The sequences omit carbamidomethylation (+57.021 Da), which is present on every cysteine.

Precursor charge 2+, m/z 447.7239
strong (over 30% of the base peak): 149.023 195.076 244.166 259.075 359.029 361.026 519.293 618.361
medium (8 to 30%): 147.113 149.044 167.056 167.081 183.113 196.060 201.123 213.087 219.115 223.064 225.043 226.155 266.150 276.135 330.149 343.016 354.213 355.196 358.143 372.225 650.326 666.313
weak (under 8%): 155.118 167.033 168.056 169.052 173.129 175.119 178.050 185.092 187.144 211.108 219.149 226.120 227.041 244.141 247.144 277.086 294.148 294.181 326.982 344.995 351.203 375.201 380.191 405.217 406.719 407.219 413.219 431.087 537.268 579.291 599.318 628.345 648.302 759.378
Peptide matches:
#1 EM(+15.99)VFQPK (confident, 99%)
Mods: oxidation on M2; Elemental formula: C40H63N9O12S; Mass error: +1.7 ppm; Bond coverage: 5 of 6; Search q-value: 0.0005; Species: Bdellovibrio bacteriovorus; Stretches of unproven order: E1-M2
Assignments: 147.113 -> y(1), 213.087 -> b(2)-64, 226.155 -> y(2)-18, 244.166 -> y(2), 259.075 -> b(2)-18, 277.086 -> b(2), 354.213 -> y(3)-18, 355.196 -> y(3)-17, 358.143 -> b(3)-18, 372.225 -> y(3), 375.201 -> internal VFQ, 519.293 -> y(4), 618.361 -> y(5)

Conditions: Sample conditions: organism: Bdellovibrio bacteriovorus; material: cells; extract: whole cell extract; method: Q Exactive, HCD, 120 min gradient. Peptides were generated by digestion with trypsin. Fragmentation | HCD.